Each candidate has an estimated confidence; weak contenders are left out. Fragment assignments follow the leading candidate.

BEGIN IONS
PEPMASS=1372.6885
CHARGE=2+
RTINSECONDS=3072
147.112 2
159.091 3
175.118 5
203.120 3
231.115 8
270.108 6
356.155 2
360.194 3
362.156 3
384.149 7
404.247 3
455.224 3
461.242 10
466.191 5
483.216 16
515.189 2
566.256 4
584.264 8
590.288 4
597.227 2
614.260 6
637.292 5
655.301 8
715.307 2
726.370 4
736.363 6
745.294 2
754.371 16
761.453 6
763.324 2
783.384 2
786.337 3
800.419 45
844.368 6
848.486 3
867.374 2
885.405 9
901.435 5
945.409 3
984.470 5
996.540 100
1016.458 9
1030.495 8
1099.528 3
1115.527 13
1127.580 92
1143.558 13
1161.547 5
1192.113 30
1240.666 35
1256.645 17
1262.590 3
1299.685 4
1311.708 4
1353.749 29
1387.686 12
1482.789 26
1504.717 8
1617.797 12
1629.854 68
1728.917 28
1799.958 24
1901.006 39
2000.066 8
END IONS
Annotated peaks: 175.118: y1, 360.194: y3, 461.242: y4, 590.288: y5, 800.419: y7, 996.540: y9, 1127.580: y10, 1240.666: y11, 1353.749: y12, 1482.789: y13, 1629.854: y14, 1728.917: y15, 1799.958: y16, 1901.006: y17, 2000.066: y18, 1192.113: y22(2+), 231.115: b2, 362.156: b3, 745.294: b7, 844.368: b8, 945.409: b9, 1016.458: b10, 1115.527: b11, 1262.590: b12, 1504.717: b14, 1617.797: b15, 783.384: y7-NH3, 203.120: a2, 270.108: internal PGD, 384.149: internal PGDN, 483.216: internal PGDNV, 584.264: internal PGDNVT
Best hit: MVMPGDNVTAVFELIMPVPLETGQR
Reliability: 0.99
Chemical formula: C121H198N30O36S3; Theoretical neutral mass: 2743.3747 Da; Neutral mass: 2743.362 Da; Stretches of unproven order: M1-V2, P4-N7, P17-V18, P19-L20, G23-Q24

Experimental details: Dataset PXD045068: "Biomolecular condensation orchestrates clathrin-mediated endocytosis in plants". The sample originates from Arabidopsis thaliana. The sample: strain: PSB-D; material: cell suspension culture. Digest: trypsin. Instrument | Q Exactive.